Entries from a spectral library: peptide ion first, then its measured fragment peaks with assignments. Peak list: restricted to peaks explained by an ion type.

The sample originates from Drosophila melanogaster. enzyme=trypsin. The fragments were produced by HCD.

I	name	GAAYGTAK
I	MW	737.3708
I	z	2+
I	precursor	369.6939
610.3221|1.00 [y6]
101.0718|1.00 [a2]
129.0665|0.84 [b2]
539.2846|0.72 [y5]
129.1029|0.65 [y1-H2O]
376.2205|0.63 [y4]
136.0763|0.55 [imm. Y]
147.1134|0.45 [y1]
207.1137|0.38 [int AY-CO]
130.0869|0.27 [y1-NH3]
218.1508|0.26 [y2]
358.2099|0.21 [y4-H2O]
200.1038|0.17 [b3]
319.1985|0.13 [y3]
592.3124|0.11 [y6-H2O]
304.1303|0.08 [int YGT-H2O]
235.1085|0.08 [int AY]
521.2746|0.07 [y5-H2O]
393.1773|0.07 [int AYGT]
322.1407|0.07 [int YGT]
200.1401|0.06 [y2-H2O]
Estimated confidence: 0.99

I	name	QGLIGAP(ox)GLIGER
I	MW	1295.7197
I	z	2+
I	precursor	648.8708
885.4838|1.00 [y9]
757.4241|0.74 [y7]
299.1728|0.53 [b3]
998.5666|0.51 [y10]
186.0882|0.23 [b2]
452.2506|0.16 [b5-NH3]
828.4639|0.16 [y8]
281.1625|0.15 [b3-H2O]
639.8677|0.15 [precursor-H2O++]
175.1196|0.14 [y1]
282.1456|0.14 [b3-NH3]
168.0773|0.13 [b2-H2O]
1111.6499|0.10 [y11]
394.2465|0.08 [b4-H2O]
271.1770|0.08 [a3]
158.0931|0.07 [a2]
101.0716|0.06 [a1]
644.3741|0.06 [y6]
1169.6799|0.06 [y12 M+1]
242.1511|0.06 [int IGA]
1168.6785|0.06 [y12]
379.2148|0.05 [y7++]
Estimated confidence: 0.90

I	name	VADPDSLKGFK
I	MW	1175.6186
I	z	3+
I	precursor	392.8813
129.1029|1.00 [y1-H2O]
120.0815|0.87 [imm. F]
446.2516|0.65 [y8++]
147.1134|0.61 [y1]
794.4437|0.53 [y7]
143.1185|0.50 [a2]
679.4175|0.46 [y6]
891.4964|0.37 [y8]
130.0869|0.31 [y1-NH3]
171.1135|0.24 [b2]
351.2036|0.22 [y3]
437.2460|0.14 [y8-H2O++]
479.2997|0.12 [y4]
294.1825|0.09 [y2]
776.4343|0.09 [y7-H2O]
503.7653|0.07 [y9++]
Estimated confidence: 0.99

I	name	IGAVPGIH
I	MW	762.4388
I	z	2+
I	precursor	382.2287
423.2367|1.00 [y4]
156.0774|0.69 [y1]
171.1135|0.34 [b2]
242.1510|0.28 [b3]
110.0721|0.27 [imm. H]
650.3645|0.20 [y7]
143.1186|0.19 [a2]
228.1355|0.07 [int GAV]
268.1670|0.07 [int AVP]
522.3052|0.06 [y5]
405.2258|0.06 [y4-H2O]
326.1831|0.05 [y3]
269.1621|0.05 [y2]
251.1517|0.05 [y2-H2O]
495.2946|0.04 [b6]
Estimated confidence: 0.99

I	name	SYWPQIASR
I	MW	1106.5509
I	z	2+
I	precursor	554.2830
671.3868|1.00 [y6]
159.0924|0.76 [imm. W]
223.1088|0.30 [a2]
933.4455|0.21 [b8]
857.4674|0.16 [y7]
136.0766|0.11 [imm. Y]
101.0719|0.10 [imm. Q]
336.1965|0.09 [y6++]
839.4614|0.09 [y7-H2O]
175.1197|0.08 [y1]
446.2735|0.07 [y4]
574.3333|0.07 [y5]
251.1037|0.06 [b2]
333.1896|0.06 [y3]
420.7226|0.04 [y7-NH3++]
Estimated confidence: 0.99

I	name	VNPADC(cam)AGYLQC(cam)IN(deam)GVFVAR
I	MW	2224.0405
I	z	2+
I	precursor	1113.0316
648.3856|1.00 [y6]
763.4141|0.74 [y7]
1277.6733|0.59 [y11]
1036.5288|0.56 [y9]
1164.5896|0.55 [y10]
1497.7551|0.46 [y13]
284.1253|0.46 [int PAD]
175.1197|0.24 [y1]
214.1195|0.23 [b2]
246.1571|0.22 [y2]
876.4962|0.21 [y8]
1440.7384|0.20 [y12]
1568.7917|0.17 [y14]
492.2934|0.16 [y4]
515.1918|0.14 [int PADC(cam)A]
169.0980|0.13 [int PA]
444.1580|0.11 [int PADC(cam)]
1728.8123|0.10 [y15]
1147.5657|0.09 [y10-NH3]
345.2257|0.08 [y3]
1006.4722|0.08 [y18++]
948.3942|0.07 [b9]
Estimated confidence: 0.99